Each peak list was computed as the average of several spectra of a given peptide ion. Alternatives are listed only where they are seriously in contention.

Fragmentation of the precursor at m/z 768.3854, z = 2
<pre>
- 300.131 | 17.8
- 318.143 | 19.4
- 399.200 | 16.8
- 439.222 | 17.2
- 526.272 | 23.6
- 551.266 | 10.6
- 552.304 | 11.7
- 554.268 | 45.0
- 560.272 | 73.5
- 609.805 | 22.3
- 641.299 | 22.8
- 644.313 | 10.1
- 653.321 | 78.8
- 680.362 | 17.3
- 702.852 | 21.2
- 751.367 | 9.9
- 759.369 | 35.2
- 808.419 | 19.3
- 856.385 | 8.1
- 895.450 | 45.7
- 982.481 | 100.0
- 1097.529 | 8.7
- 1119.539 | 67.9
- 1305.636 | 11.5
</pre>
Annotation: 439.222 y3 +YTR; 552.304 y4 +I; 680.362 y5 +Q; 808.419 y6 +Q; 895.450 y7 +S; 982.481 y8 +S; 1119.539 y9 +H; 560.272 y9++; 609.805 y10++ +V; 1305.636 y11 +S; 653.321 y11++; 702.852 y12++ +V; 318.143 b3 +MVS; 554.268 b5 +VH; 641.299 b6 +S; 856.385 b8 +SQ; 1097.529 b10 +QI; 551.266 y9-H2O++; 644.313 y11-H2O++; 300.131 b3-H2O; 399.200 b4-H2O; 526.272 a5; 759.369 precursor-H2O++
Peptide call: MVSVHSSQQIYTR
Estimated confidence: very strong, 99%
Alternative assignments: none in contention
Explained intensity: 99%
Order taken from the database: Y11-R13

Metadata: The sample was taken from Zea mays. Peptides were fragmented with CID.